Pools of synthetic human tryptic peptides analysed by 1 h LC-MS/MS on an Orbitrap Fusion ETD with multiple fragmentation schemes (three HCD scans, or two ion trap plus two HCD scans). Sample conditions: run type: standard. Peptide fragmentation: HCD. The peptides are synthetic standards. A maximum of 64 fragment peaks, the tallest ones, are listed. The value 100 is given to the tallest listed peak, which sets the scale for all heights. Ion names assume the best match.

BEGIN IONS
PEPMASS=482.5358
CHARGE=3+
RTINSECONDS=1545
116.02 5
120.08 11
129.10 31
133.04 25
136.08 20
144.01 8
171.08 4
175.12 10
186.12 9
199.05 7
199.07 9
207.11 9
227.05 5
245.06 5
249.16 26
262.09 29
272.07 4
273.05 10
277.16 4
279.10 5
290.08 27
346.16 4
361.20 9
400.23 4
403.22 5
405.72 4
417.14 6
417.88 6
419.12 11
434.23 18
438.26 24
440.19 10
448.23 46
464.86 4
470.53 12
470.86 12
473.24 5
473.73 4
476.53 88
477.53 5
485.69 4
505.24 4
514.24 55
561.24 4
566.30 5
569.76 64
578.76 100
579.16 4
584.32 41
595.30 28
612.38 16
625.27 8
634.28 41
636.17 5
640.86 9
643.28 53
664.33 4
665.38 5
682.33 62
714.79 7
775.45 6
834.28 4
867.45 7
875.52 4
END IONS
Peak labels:
  175.12 y1 +R
  361.20 y2 +W
  448.23 y3 +S
  595.30 y4 +F
  682.33 y5 +S
  405.72 y6²⁺ +K
  867.45 y7 +G
  434.23 y7²⁺
  514.24 y8²⁺ +C[+57.0215]
  578.76 y9²⁺ +E
  643.28 y10²⁺ +E
  290.08 b2 +C[+57.0215]E
  419.12 b3 +E
  579.16 b4 +C[+57.0215]
  636.17 b5 +G
  505.24 y8-H2O²⁺
  569.76 y9-H2O²⁺
  634.28 y10-H2O²⁺
  272.07 b2-H2O
  834.28 b7-NH3
  417.14 b7-H2O²⁺
  133.04 a1
  262.09 a2
  476.53 parent-H2O³⁺
  186.12 int(GK)
  346.16 int(C[+57.0215]GK)
  120.08 imm. F
Interpretation: C[+57.0215]EEC[+57.0215]GKSFSWR
Posterior probability: 99%
PTMs: carbamidomethylation on C1 and carbamidomethylation on C4; Precursor error: -0.6 ppm; Cleavages seen: 10 of 10; Measured neutral mass: 1444.586 Da